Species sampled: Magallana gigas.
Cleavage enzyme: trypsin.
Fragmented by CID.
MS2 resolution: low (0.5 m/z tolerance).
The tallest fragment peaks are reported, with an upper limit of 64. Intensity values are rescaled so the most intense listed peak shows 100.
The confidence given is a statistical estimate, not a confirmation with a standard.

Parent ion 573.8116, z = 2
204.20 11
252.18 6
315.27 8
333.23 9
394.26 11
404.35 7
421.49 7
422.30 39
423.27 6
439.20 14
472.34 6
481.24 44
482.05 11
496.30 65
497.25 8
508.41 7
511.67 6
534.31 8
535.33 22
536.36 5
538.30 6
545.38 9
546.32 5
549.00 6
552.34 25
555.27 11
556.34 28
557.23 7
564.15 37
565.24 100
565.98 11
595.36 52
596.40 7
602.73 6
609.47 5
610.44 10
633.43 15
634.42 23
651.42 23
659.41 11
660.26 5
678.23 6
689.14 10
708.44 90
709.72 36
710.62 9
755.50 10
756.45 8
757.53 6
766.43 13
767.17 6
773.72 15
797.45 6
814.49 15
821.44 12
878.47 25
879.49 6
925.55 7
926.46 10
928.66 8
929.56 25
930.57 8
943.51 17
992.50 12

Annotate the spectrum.
204.20 [y2], 333.23 [y3], 496.30 [y4], 595.36 [y5], 708.44 [y6], 821.44 [y7], 878.47 [y8], 992.50 [y9], 545.38 [y10++], 439.20 [b5], 552.34 [b6], 651.42 [b7], 814.49 [b8], 943.51 [b9], 315.27 [y3-H2O], 252.18 [b3-NH3], 534.31 [b6-H2O], 535.33 [b6-NH3], 633.43 [b7-H2O], 634.42 [b7-NH3], 797.45 [b8-NH3], 925.55 [b9-H2O], 926.46 [b9-NH3], 565.24 [prec-H2O++], 497.25 [y4 13C], 536.36 [b6-NH3 13C], 596.40 [y5 13C], 879.49 [y8 13C]

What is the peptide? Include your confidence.
GPNGLLVYEGK (99%)

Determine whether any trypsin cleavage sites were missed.
There are none.